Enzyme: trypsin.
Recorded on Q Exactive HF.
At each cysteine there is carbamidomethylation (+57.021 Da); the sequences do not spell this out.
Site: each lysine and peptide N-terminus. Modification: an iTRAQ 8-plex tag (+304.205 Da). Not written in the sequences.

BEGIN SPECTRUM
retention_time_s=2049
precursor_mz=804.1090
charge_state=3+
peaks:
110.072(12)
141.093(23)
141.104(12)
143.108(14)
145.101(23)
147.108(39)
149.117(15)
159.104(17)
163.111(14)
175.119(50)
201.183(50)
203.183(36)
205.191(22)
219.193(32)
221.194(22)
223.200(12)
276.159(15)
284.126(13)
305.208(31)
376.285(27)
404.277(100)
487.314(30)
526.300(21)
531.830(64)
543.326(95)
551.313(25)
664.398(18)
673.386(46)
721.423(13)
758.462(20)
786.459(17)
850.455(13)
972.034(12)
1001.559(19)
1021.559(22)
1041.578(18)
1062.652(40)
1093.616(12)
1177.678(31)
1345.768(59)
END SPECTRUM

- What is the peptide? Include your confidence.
  VM[+15.9949]LGETNPADSKPGTIR
Confidence: confident

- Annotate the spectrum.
  404.277,b1
543.326,y5
531.830,y7^2
1345.768,y10
175.119,y1
673.386,y10^2
1062.652,y7
1177.678,y8
487.314,b2-CH4SO
376.285,a1
551.313,b2
526.300,y5-NH3
1001.559,b7-CH4SO
664.398,b3
786.459,b5-CH4SO
850.455,b5
721.423,b4

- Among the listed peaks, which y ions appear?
  y1, y5, y7, y8 and y10.

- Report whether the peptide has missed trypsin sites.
  No missed sites.